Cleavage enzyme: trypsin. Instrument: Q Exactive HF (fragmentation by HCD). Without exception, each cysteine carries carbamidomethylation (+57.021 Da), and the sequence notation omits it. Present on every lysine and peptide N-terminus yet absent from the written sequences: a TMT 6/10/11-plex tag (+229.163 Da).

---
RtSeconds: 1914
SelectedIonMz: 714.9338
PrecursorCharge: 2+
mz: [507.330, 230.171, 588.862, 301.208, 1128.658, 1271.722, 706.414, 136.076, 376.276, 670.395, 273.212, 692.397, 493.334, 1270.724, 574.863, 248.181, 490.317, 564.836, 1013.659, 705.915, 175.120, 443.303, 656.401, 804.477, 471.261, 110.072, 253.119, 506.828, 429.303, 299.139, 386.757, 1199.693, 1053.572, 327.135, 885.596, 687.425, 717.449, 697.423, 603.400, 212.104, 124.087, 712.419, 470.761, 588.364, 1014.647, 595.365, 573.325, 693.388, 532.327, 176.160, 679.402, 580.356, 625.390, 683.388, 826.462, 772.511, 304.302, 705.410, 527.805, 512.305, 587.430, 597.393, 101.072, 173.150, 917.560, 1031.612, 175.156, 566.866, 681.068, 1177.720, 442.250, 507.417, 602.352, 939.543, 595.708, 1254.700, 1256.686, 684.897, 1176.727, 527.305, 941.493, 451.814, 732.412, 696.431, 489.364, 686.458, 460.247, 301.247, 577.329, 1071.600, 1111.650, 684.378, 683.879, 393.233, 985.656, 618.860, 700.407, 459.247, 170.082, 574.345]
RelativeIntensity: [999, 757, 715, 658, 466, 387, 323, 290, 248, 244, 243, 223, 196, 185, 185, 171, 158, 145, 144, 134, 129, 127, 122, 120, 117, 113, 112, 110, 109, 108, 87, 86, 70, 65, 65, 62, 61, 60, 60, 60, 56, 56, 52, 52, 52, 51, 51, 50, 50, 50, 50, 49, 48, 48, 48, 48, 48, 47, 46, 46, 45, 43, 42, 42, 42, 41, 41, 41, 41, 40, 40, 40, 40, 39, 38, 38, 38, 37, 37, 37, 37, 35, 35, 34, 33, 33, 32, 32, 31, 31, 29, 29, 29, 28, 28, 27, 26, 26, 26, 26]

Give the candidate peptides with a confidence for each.
APNLSNINK (0.99)

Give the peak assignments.
mz,ion
230.171,whole tag
273.212,a1
301.208,b1
376.276,y1
490.317,y2
512.305,b3
564.836,y8++
597.393,a4
603.400,y3
625.390,b4
700.407,y4-NH3
705.915,p-H2O++
706.414,p-NH3++
712.419,b5
717.449,y4
804.477,y5
826.462,b6
917.560,y6
939.543,b7
1031.612,y7
1053.572,b8
1111.650,y8-NH3
1128.658,y8

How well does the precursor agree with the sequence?
The error is +2.0 ppm, given a calculated m/z of 714.9324.